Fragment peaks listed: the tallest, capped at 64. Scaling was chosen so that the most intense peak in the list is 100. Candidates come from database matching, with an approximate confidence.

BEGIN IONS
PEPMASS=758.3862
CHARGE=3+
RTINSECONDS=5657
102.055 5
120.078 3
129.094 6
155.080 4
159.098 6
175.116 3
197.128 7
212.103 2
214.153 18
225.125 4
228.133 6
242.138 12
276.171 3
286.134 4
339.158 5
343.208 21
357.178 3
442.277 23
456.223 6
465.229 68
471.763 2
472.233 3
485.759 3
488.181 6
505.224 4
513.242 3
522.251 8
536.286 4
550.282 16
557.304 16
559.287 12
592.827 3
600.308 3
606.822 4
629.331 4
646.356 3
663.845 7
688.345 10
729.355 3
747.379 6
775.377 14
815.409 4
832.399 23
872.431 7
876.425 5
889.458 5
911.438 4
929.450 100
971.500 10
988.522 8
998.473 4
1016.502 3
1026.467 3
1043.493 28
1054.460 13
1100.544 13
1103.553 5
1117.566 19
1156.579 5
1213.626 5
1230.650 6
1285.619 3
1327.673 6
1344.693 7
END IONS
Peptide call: QIFKEWGVEINPGSMDVPAR - 0.99
Formula: C102H157N27O30S | Calculated mass: 2272.1310 Da | Mass error: +2.5 ppm | Intensity explained: 85% | Bond coverage: 13 of 19 | Residues whose order the peaks leave open: Q1-I2, F3-E5, W6-G7, P18-R20
Ion assignments:
343.208 y3+ +PAR
442.277 y4+ +V
557.304 y5+ +D
688.345 y6+ +M
775.377 y7+ +S
832.399 y8+ +G
929.450 y9+ +P
465.229 y9++
1043.493 y10+ +N
522.251 y10++
1156.579 y11+ +I
1285.619 y12+ +E
1016.502 y18++
646.356 b5+
889.458 b7+ +WG
988.522 b8+ +V
1117.566 b9+ +E
559.287 b9++
1230.650 b10+ +I
1344.693 b11+ +N
911.438 y9-H2O+
456.223 y9-H2O++
1026.467 y10-NH3+
513.242 y10-H2O++
225.125 b2-NH3+
629.331 b5-NH3+
815.409 b6-NH3+
872.431 b7-NH3+
971.500 b8-NH3+
485.759 b8-H2O++
1100.544 b9-NH3+
550.282 b9-H2O++
1213.626 b10-NH3+
606.822 b10-H2O++
1327.673 b11-NH3+
663.845 b11-H2O++
214.153 a2+
155.080 int PG
197.128 int VP
212.103 int NP
228.133 int IN
276.171 int FK
357.178 int EIN
488.181 int PGSMD
102.055 immonium E

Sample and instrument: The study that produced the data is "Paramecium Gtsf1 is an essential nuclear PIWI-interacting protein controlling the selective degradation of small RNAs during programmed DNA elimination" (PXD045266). In terms of species, the sample is from Paramecium triaurelia. Conditions of this sample: strain: 51; material: whole cells; time: about 1.5 h before onset of autogamy; extract: anti-FLAG immunoprecipitation. The protein sample was treated with trypsin for digestion. For these measurements the instrument was LTQ Orbitrap Elite.